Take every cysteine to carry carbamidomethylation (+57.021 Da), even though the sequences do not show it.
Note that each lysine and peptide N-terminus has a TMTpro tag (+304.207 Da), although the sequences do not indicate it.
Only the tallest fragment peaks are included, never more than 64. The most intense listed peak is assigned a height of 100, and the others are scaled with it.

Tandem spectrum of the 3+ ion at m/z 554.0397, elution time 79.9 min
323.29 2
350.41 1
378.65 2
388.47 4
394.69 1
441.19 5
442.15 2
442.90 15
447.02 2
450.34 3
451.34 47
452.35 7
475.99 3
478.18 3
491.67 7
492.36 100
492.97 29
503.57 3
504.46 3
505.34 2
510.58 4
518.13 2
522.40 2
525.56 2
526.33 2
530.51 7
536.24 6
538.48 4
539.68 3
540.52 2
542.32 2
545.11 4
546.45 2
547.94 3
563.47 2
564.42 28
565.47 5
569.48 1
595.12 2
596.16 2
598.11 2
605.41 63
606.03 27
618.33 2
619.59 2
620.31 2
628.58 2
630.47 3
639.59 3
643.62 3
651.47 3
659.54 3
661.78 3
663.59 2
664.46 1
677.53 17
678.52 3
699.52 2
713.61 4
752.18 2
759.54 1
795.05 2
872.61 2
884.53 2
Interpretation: LPLAGQVLLK
Conf.: firm, 99%
Close rivals: none
Mods: only the fixed ones
Theoretical neutral mass: 1659.0944 Da
Intensity explained: 60%
Cleavages seen: 5 of 9
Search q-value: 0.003
Protein's organism: Homo sapiens
Observed mass: 1659.097 Da
Fragment annotation: 451.34 [y1+]; 564.42 [y2+]; 677.53 [y3+]; 699.52 [b4+]; 884.53 [b6+]; 442.90 [b6++]; 492.36 [b7++]; 605.41 [b9++]; 452.35 [y1+ 13C]; 565.47 [y2+ 13C]; 678.52 [y3+ 13C]

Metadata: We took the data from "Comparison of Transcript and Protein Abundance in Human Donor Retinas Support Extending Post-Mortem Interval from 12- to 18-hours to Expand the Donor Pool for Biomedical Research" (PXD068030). The sample was sourced from Homo sapiens. Sample conditions: material: retina (macular punch inferior to fovea); mixed in multiplex: post-mortem interval 12 h and 18 h, 7 donors; fraction: high pH fraction 40% acetonitrile. The proteins had been digested by trypsin. Instrument and fragmentation method: Orbitrap Eclipse, CID. The fragment scans are low resolution (about ±0.5 m/z).